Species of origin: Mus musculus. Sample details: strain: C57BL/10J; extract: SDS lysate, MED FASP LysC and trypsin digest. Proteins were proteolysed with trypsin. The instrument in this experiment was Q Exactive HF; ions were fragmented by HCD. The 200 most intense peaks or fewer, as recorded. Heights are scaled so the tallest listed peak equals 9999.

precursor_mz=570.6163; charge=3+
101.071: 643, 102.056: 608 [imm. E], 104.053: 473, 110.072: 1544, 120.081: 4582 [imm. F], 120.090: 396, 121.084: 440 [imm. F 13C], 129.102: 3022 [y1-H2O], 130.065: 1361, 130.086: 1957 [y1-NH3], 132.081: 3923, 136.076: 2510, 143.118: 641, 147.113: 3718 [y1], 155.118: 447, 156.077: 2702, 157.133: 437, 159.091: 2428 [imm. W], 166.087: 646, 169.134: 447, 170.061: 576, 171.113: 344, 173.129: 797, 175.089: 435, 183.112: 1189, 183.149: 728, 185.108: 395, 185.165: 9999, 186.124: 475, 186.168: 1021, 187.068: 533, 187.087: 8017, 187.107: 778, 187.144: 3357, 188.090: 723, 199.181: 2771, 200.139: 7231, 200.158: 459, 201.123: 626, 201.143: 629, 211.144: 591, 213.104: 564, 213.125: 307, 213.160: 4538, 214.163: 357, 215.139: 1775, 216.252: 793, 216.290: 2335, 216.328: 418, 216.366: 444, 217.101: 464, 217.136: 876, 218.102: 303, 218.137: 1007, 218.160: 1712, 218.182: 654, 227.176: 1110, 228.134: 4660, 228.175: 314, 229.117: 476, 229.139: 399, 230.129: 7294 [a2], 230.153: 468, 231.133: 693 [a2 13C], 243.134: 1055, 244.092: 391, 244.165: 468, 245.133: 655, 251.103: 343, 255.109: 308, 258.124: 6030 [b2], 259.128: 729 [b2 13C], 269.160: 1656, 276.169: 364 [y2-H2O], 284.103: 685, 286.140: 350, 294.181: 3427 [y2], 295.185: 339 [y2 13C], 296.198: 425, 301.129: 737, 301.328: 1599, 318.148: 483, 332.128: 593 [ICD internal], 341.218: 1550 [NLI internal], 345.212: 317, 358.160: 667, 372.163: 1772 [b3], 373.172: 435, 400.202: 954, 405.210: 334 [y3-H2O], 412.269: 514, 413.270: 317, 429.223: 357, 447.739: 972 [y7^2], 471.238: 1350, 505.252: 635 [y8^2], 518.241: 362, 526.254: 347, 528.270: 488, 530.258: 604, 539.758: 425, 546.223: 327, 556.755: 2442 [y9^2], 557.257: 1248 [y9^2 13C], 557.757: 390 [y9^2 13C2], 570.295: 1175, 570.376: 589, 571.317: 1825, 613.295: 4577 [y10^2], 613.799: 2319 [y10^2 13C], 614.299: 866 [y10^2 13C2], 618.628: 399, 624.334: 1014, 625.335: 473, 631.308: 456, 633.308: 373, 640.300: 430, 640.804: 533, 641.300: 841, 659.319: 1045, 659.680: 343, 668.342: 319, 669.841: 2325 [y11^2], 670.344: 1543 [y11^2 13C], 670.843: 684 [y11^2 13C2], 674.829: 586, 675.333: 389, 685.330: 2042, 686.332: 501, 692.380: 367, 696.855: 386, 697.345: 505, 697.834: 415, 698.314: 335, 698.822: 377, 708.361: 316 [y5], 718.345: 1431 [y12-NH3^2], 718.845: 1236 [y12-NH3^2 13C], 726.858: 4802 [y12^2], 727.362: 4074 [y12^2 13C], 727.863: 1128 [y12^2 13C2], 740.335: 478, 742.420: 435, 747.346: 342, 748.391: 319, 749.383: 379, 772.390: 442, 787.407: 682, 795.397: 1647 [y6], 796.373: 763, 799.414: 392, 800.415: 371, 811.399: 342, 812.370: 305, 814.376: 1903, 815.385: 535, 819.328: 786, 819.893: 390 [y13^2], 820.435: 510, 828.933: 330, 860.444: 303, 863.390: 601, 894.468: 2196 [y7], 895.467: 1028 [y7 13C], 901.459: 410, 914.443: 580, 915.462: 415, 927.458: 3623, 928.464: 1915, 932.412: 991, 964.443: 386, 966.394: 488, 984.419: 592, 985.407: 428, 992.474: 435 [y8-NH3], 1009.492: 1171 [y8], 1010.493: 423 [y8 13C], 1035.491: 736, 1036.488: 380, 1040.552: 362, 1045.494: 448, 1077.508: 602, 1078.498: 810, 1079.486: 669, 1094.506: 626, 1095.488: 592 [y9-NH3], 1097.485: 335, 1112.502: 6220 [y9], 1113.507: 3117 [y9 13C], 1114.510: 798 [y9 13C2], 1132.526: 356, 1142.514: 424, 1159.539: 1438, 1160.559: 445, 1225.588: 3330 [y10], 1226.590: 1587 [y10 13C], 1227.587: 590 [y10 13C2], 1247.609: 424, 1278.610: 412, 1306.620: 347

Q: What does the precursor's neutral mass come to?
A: 1708.827 Da, where the mass equals 3 times (m/z − 1.00728).

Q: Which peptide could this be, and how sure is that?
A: AWNLICDVSREEFK
Match confidence: 99%

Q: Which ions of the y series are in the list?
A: y1, y2, y5, y6, y7, y8, y9, y10, y11, y12 and y13.

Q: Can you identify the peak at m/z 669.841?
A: m/z 669.841 is y11^2: the last 11 residues (LICDVSREEFK), charge 2+.

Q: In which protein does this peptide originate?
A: Arginine--tRNA ligase, cytoplasmic (Rars1, Q9D0I9), residues 307 to 320.